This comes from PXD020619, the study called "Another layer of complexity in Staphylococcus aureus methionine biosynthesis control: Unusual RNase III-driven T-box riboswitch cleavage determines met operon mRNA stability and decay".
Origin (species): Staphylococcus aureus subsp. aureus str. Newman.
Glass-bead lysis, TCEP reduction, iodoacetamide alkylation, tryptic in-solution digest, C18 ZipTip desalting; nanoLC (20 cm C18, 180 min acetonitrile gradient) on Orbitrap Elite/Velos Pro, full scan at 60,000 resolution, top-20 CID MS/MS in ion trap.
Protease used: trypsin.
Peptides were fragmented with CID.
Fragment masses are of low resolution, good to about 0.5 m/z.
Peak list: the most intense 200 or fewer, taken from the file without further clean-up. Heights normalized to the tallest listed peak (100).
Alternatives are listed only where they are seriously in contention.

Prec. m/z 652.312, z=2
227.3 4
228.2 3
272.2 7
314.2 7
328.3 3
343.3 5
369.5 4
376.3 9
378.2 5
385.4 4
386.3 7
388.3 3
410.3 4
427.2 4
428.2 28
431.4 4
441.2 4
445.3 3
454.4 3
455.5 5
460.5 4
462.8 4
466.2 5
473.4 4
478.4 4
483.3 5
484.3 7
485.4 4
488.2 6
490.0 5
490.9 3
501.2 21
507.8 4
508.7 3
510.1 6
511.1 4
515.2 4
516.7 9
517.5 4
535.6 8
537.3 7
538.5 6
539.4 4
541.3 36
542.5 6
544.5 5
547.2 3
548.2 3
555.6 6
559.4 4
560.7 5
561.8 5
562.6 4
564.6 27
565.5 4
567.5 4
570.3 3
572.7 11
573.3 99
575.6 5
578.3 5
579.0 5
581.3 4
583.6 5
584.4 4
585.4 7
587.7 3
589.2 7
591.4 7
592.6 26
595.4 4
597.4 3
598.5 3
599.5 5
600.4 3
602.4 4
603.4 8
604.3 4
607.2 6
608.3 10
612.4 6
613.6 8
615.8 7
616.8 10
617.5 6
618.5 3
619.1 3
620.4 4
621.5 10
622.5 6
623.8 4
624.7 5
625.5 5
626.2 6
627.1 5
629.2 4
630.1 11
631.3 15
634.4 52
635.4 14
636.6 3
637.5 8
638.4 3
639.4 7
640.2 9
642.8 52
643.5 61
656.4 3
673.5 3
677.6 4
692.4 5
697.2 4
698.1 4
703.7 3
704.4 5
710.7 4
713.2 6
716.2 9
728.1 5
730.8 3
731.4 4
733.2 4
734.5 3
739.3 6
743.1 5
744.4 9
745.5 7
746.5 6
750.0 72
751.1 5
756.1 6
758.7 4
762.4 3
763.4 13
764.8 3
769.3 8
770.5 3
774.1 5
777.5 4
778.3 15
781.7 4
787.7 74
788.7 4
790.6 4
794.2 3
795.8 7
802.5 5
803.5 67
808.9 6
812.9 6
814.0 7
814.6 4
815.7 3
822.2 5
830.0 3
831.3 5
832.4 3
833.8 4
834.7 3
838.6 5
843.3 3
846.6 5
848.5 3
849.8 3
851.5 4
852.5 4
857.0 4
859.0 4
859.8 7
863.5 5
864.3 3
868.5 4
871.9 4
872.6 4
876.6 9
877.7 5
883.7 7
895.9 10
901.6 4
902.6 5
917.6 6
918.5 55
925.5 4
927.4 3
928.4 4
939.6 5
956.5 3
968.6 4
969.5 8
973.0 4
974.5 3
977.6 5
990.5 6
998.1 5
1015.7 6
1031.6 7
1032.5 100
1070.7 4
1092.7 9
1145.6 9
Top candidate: SAINDFDLNER[Label:13C(6)15N(4)]
Assignment confidence: confident
PTMs: a heavy SILAC label on R11
Chemical formula: C48[13C]6H84N12[15N]4O21
Intensity explained: 32%
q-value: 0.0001
Protein match: Acetyltransferase, GNAT family protein (NWMN_2033, A0A0H3K9N4)
Position in protein: 21-31
Order not fixed by the main ion series: S1-A2, E10-R11
Peak assignments: 314.2: y2+, 428.2: y3+, 541.3: y4+, 656.4: y5+, 803.5: y6+, 918.5: y7+, 1032.5: y8+, 1145.6: y9+, 573.3: y9++, 272.2: b3+, 386.3: b4+, 501.2: b5+, 763.4: b7+, 990.5: b9+, 483.3: b5-H2O+, 484.3: b5-NH3+, 631.3: b6-NH3+, 643.5: precursor-H2O++, 542.5: y4+ M+1